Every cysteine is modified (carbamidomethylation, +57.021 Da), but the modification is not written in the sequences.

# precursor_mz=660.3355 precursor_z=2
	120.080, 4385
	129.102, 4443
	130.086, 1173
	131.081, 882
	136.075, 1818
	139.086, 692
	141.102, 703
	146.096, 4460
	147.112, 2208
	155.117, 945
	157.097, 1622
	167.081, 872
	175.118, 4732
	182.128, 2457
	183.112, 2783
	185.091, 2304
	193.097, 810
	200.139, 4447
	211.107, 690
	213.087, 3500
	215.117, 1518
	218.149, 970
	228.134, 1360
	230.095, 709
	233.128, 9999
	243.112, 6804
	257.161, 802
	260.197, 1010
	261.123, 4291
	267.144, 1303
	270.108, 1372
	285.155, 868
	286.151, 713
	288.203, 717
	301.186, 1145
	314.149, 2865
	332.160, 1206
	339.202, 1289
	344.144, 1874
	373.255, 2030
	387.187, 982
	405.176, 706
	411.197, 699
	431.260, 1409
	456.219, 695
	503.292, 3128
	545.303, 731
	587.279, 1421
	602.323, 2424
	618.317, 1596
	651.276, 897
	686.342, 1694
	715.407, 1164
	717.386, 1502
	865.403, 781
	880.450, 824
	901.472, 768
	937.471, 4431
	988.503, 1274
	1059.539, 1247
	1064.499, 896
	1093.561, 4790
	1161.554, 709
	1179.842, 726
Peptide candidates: {"(+26.02)-FSASGELGNGNIK": "fairly high"}
Explained intensity: 43%; Bond coverage: 9 of 12; Protein: Proliferating cell nuclear antigen (PCNA, P12004); Organism: Homo sapiens; Measured neutral mass: 1318.656 Da
Peak assignments:
	120.080, 4385 imm(F)
	129.102, 4443 y1-H2O
	130.086, 1173 y1-NH3
	131.081, 882 unknown
	136.075, 1818 unknown
	139.086, 692 unknown
	141.102, 703 unknown
	146.096, 4460 a1
	147.112, 2208 y1
	155.117, 945 unknown
	157.097, 1622 unknown
	167.081, 872 unknown
	175.118, 4732 unknown
	182.128, 2457 unknown
	183.112, 2783 unknown
	185.091, 2304 unknown
	193.097, 810 unknown
	200.139, 4447 unknown
	211.107, 690 unknown
	213.087, 3500 unknown
	215.117, 1518 unknown
	218.149, 970 unknown
	228.134, 1360 unknown
	230.095, 709 unknown
	233.128, 9999 a2
	243.112, 6804 b2-H2O
	257.161, 802 unknown
	260.197, 1010 y2
	261.123, 4291 b2
	267.144, 1303 unknown
	270.108, 1372 unknown
	285.155, 868 internal-LGN
	286.151, 713 unknown
	288.203, 717 unknown
	301.186, 1145 unknown
	314.149, 2865 b3-H2O
	332.160, 1206 b3
	339.202, 1289 unknown
	344.144, 1874 unknown
	373.255, 2030 unknown
	387.187, 982 internal-SGEL
	405.176, 706 unknown
	411.197, 699 unknown
	431.260, 1409 y4
	456.219, 695 unknown
	503.292, 3128 unknown
	545.303, 731 y5
	587.279, 1421 unknown
	602.323, 2424 y6
	618.317, 1596 unknown
	651.276, 897 unknown
	686.342, 1694 unknown
	715.407, 1164 y7
	717.386, 1502 unknown
	865.403, 781 unknown
	880.450, 824 unknown
	901.472, 768 y9
	937.471, 4431 unknown
	988.503, 1274 y10
	1059.539, 1247 y11
	1064.499, 896 unknown
	1093.561, 4790 unknown
	1161.554, 709 unknown
	1179.842, 726 unknown

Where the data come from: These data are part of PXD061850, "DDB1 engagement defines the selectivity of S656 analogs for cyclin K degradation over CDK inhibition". In terms of species, the sample is from Homo sapiens. The sample: strain: OCI-AML5; material: cells. Enzymatic digestion was performed using trypsin. Acquisition details: instrument Q Exactive HF, fragmentation HCD.